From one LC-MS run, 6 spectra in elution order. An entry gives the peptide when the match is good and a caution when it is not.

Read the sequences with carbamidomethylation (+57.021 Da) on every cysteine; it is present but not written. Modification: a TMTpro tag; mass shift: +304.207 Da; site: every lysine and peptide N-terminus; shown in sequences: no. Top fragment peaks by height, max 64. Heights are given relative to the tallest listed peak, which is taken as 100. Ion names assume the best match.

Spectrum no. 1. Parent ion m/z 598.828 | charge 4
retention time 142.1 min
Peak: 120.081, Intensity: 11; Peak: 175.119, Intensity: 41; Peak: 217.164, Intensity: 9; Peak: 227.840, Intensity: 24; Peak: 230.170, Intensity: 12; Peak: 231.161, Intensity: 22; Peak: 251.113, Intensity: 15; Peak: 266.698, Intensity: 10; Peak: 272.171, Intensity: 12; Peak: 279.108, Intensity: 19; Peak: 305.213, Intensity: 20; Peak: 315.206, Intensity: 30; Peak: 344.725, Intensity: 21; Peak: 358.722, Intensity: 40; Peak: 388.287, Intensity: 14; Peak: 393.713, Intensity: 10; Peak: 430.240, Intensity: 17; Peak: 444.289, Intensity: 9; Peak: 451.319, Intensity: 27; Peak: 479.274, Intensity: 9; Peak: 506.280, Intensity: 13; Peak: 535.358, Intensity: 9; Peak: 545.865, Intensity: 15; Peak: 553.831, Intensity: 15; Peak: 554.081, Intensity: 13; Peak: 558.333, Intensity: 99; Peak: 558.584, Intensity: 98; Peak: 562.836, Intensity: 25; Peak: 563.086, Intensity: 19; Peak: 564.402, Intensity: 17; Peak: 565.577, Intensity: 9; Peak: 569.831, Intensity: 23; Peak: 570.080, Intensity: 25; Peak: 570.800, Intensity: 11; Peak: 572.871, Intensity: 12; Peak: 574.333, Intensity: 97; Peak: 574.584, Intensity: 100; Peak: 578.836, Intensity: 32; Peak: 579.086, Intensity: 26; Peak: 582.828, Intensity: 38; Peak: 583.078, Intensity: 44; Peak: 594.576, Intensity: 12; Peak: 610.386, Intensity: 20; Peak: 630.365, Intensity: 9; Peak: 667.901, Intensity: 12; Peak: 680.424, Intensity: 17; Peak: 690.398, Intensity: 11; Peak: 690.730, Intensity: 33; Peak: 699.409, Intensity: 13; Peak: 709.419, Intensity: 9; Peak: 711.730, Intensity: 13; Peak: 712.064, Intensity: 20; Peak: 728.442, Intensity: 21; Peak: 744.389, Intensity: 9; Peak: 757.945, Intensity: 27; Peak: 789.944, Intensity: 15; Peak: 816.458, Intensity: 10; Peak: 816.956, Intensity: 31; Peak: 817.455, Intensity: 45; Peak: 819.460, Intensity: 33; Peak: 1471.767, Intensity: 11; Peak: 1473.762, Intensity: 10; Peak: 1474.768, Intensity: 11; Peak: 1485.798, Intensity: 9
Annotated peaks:
ion	m/z
y1 +R	175.119
y7++	545.865
y8++ +E	610.386
y9++ +D	667.901
y11++ +PM(ox)	789.944
b1++ +R	231.161
y11-CH4SO++	757.945
b3-H3PO4++	315.206
b4-H3PO4++	358.722
b11-H3PO4++	744.389
prec-H3PO4++++	574.333
prec-CH4SO++++	582.828
prec-NH3++++	594.576
tag ion	305.213
prec-H3PO4++++ M+1	574.584
prec-CH4SO++++ M+1	583.078
Top candidate: RVS(ph)SPM(ox)DEVLASLKR
Certainty: 0.50
Alternative assignments: RVSS(ph)PM(ox)DEVLASLKR, probability 0.45
The site of the modification is ambiguous.

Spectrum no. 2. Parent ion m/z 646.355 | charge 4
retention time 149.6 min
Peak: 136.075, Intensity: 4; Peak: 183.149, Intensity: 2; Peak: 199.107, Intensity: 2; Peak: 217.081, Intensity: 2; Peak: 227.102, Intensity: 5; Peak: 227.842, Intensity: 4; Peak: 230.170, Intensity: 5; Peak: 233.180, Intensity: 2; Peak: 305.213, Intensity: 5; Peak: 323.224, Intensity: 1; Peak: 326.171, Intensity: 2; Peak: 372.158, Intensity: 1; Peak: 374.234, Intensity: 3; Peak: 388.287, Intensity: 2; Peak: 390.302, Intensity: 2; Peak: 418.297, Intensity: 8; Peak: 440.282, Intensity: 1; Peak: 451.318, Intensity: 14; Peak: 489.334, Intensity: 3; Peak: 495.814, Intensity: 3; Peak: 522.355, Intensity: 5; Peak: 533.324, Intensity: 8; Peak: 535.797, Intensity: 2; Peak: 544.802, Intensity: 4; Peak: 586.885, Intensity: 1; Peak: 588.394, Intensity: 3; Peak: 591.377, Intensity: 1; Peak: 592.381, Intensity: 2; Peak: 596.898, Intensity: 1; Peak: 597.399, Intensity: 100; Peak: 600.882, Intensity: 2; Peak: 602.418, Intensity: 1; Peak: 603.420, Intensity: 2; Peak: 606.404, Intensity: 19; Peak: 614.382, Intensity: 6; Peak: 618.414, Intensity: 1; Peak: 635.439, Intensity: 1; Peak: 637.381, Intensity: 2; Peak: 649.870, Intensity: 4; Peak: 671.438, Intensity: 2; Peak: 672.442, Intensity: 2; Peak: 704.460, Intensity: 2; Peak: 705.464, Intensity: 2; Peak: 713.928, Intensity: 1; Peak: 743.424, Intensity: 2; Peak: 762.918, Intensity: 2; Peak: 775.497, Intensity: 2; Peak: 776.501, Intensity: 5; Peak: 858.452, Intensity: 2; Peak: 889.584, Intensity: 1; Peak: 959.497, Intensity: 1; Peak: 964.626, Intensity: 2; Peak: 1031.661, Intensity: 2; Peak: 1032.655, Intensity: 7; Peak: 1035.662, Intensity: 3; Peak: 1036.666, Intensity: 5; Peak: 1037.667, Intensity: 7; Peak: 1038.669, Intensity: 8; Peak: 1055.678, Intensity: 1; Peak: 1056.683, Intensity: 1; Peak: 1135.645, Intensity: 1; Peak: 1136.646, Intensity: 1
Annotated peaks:
ion	m/z
y1 +K	451.318
y2 +Y	614.382
y3 +E	743.424
y4 +D	858.452
y5 +T	959.497
b4++	544.802
b6++ +PL	649.870
b8++ +PE	762.918
b4-H3PO4++	495.814
b4-H2O++	535.797
b6-H3PO4++	600.882
b8-H3PO4++	713.928
imm(Y)	136.075
tag ion	305.213
Top candidate: S(ph)PSKPLPEVTDEYK
Certainty: 0.85
Alternative assignments: SPS(ph)KPLPEVTDEYK, probability 0.10
The site of the modification is ambiguous.
Modifications: phosphorylation on S1 | Calculated mass: 2581.3862 Da | Stretches of unproven order: S1-K4, P5-L6, P7-E8

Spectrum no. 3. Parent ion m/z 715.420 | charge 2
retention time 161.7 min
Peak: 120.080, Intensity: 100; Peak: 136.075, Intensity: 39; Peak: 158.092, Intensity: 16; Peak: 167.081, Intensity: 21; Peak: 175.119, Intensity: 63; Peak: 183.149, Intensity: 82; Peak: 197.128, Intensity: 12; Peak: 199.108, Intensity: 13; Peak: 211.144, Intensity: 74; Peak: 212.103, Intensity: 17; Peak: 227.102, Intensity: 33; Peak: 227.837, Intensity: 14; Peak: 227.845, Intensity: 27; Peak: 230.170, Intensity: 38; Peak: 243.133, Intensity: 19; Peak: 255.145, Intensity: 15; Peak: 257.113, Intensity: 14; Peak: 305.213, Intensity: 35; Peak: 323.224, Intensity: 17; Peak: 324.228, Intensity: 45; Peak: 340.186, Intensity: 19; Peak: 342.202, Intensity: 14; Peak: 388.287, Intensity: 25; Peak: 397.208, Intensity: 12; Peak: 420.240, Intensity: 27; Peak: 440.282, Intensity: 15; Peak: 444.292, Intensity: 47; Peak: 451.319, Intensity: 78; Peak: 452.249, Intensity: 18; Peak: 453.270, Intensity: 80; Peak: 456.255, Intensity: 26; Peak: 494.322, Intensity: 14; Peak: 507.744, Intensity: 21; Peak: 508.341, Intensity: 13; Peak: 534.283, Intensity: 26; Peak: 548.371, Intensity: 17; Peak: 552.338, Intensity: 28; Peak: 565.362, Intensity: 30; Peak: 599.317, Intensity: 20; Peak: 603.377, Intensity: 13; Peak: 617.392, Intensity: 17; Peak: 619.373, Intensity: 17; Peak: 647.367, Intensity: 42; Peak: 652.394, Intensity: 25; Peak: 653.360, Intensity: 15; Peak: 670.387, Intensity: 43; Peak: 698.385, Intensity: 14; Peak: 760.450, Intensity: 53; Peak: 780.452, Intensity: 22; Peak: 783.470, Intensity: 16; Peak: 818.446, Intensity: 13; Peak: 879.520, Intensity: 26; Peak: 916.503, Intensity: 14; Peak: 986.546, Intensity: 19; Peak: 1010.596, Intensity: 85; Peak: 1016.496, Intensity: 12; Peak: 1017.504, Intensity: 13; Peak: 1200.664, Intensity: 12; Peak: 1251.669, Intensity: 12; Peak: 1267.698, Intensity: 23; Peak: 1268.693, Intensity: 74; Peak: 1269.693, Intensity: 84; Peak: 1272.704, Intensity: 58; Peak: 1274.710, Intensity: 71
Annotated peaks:
ion	m/z
y1 +R	175.119
y4 +LGV	444.292
y6 +PE	670.387
y7 +L	783.470
y9 +NI	1010.596
b1 +D	420.240
b2 +N	534.283
b3 +I	647.367
b4 +L	760.450
b6 +PE	986.546
y1-NH3	158.092
y6-NH3	653.360
y8-NH3	879.520
a3	619.373
internal-ILP	324.228
internal-LPE	340.186
internal-PELG	397.208
internal-ILPE	453.270
tag ion	305.213
Top candidate: DNILPELGVR
Certainty: 0.99
Alternative assignments: none close
Modifications: only the fixed ones | Calculated mass: 1428.8261 Da | Stretches of unproven order: P5-E6, L7-V9

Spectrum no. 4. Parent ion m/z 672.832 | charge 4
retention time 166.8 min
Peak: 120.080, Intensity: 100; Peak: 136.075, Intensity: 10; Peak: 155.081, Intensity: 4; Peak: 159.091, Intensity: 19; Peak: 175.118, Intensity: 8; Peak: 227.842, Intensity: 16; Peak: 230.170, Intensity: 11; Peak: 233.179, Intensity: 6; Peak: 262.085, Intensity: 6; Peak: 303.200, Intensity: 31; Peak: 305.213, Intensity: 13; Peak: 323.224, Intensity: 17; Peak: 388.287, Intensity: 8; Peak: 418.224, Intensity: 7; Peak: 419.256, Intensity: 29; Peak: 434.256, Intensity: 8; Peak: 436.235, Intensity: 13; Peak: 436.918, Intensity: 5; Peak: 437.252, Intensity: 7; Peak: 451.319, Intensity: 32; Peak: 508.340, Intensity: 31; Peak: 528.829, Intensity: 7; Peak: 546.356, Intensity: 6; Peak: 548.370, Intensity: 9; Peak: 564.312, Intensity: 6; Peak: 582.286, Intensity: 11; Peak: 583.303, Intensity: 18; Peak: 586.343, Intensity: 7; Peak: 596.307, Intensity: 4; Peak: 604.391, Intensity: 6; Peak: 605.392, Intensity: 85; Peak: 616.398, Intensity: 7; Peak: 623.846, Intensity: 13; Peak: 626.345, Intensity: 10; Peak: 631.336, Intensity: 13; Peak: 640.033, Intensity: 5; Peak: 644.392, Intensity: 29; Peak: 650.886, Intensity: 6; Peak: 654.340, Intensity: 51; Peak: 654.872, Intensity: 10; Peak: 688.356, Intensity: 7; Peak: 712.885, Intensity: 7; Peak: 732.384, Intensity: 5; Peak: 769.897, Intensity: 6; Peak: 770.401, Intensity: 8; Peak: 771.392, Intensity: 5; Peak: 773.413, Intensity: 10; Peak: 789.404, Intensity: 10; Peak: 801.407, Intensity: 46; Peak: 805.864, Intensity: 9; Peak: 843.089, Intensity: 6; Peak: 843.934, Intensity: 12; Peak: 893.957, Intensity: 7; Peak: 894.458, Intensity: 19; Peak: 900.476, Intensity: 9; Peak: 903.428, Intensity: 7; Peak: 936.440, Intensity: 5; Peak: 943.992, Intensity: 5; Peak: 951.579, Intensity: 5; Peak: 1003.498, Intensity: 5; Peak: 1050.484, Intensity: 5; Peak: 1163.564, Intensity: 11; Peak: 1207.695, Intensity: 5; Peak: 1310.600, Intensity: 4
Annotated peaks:
ion	m/z
y1 +K	451.319
y2 +G	508.340
y3 +P	605.392
y3++	303.200
b1 +N	419.256
b3 +PD	631.336
b4 +G	688.356
b5 +T	789.404
b6 +M(ox)	936.440
b7 +N	1050.484
b8 +L	1163.564
b9 +M(ox)	1310.600
b5-H2O	771.392
imm(W)	159.091
tag ion	305.213
Top candidate: NPDGTM(ox)NLM(ox)NWECAIPGK
Certainty: 0.99
Alternative assignments: none close
Modifications: oxidation on M6 and oxidation on M9 | Calculated mass: 2687.3003 Da | Stretches of unproven order: P2-D3, N10-I15

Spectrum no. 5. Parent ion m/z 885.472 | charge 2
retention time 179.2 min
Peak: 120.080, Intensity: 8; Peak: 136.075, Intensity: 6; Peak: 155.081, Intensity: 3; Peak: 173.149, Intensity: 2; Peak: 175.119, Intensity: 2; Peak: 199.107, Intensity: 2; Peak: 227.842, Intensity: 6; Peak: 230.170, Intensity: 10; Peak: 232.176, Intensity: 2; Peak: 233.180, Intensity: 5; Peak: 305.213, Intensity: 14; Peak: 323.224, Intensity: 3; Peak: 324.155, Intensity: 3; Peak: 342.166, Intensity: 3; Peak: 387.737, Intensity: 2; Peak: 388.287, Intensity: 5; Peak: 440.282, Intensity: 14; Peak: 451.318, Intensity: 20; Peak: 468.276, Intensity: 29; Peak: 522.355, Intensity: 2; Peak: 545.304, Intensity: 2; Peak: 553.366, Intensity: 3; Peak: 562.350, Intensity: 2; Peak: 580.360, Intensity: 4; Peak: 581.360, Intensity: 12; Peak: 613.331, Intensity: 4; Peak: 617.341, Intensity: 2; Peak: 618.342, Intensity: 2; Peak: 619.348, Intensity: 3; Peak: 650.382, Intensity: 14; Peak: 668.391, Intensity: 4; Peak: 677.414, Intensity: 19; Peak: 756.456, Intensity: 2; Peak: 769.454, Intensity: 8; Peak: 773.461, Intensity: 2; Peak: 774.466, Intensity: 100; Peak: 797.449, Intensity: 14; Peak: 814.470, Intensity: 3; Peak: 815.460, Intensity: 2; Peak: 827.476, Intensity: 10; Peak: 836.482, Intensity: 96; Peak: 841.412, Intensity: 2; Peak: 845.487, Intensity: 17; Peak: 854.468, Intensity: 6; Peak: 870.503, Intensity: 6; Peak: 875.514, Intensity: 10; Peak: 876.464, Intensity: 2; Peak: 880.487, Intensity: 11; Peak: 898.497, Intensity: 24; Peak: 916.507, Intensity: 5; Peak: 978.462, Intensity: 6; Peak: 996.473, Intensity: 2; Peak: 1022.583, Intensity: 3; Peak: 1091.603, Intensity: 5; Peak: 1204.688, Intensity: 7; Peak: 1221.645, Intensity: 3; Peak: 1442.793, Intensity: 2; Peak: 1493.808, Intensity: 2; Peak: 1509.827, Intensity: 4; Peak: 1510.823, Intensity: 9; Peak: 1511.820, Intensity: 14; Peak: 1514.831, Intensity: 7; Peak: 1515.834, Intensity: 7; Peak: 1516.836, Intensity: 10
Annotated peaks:
ion	m/z
y1 +K	451.318
y2 +E	580.360
y3 +P	677.414
y4 +P	774.466
y4++	387.737
y5 +T	875.514
y6 +F	1022.583
b1 +Y	468.276
b2 +L	581.360
b5 +S(ph)FT	996.473
y2-H2O	562.350
y4-H2O	756.456
y7-H3PO4	1091.603
y8-H3PO4	1204.688
b3-H3PO4	650.382
b4-H3PO4	797.449
b5-H3PO4	898.497
b5-H2O	978.462
b8-H3PO4	1221.645
a1	440.282
a2	553.366
prec-H3PO4++	836.482
prec-H2O++	876.464
internal-TP	199.107
internal-PPE	324.155
imm(F)	120.080
imm(Y)	136.075
tag ion	305.213
Top candidate: YLS(ph)FTPPEK
Certainty: 0.98
Alternative assignments: none close
Modifications: phosphorylation on S3 | Calculated mass: 1768.9298 Da | Stretches of unproven order: none

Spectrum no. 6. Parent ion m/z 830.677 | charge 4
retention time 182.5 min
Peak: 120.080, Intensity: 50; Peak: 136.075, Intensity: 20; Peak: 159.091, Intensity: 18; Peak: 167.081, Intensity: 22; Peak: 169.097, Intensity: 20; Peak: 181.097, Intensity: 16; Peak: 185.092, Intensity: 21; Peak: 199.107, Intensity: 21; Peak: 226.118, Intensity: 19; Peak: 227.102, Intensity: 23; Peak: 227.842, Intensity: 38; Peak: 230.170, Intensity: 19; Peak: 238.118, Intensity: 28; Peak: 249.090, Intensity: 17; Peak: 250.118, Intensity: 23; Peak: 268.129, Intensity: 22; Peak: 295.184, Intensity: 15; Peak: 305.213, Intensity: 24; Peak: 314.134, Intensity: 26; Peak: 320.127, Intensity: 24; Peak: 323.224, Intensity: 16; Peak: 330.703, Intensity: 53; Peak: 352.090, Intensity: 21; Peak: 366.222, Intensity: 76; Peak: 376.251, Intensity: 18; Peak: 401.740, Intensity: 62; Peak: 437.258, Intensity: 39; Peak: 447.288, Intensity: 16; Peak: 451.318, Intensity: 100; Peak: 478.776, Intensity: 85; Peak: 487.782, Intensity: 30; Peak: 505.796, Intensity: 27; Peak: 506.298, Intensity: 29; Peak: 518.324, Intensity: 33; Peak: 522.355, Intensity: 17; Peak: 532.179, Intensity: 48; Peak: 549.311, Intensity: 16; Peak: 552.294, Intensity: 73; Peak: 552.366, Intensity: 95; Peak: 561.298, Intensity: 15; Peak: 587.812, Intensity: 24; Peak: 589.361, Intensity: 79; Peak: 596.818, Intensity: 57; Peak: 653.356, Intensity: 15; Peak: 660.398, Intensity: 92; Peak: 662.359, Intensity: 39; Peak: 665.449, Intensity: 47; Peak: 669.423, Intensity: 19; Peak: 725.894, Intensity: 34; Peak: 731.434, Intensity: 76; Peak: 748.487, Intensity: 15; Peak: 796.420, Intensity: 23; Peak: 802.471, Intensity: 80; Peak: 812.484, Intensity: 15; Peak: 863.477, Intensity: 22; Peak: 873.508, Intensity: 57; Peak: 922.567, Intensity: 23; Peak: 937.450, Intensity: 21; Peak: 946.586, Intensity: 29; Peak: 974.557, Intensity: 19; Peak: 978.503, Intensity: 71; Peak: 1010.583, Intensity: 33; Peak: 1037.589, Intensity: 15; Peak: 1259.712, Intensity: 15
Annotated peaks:
ion	m/z
y1 +K	451.318
y2 +T	552.366
y3 +L	665.449
y4 +M(ox)	812.484
y6 +PT	1010.583
y6++	505.796
y7++ +S	549.311
y9++ +PE	662.359
b1 +A	376.251
b2 +A	447.288
b3 +A	518.324
b4 +A	589.361
b5 +A	660.398
b6 +A	731.434
b7 +A	802.471
b8 +A	873.508
b9 +T	974.557
y4-CH4SO	748.487
y6-CH4SO	946.586
y9-CH4SO	1259.712
y9-H2O++	653.356
internal-PES	314.134
internal-ATM(ox)	320.127
internal-PSS(ph)	352.090
tag ion	305.213
y6++ M+1	506.298
Top candidate: AAAAAAAATM(ox)ALAAPSS(ph)PTPESPTM(ox)LTK
Certainty: 0.60
Alternative assignments: AAAAAAAATM(ox)ALAAPSSPT(ph)PESPTM(ox)LTK, probability 0.20; AAAAAAAATM(ox)ALAAPS(ph)SPTPESPTM(ox)LTK, probability 0.15
The site of the modification is ambiguous.

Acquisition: Derived from Homo sapiens. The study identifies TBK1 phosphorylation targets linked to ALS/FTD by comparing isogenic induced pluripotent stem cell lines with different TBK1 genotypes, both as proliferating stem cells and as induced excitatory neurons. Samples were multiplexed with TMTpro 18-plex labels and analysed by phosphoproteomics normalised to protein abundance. Sample details: method: TMTpro 18-plex, Orbitrap HCD MS2. Peptides were produced with trypsin as the protease. Fragmentation type: HCD.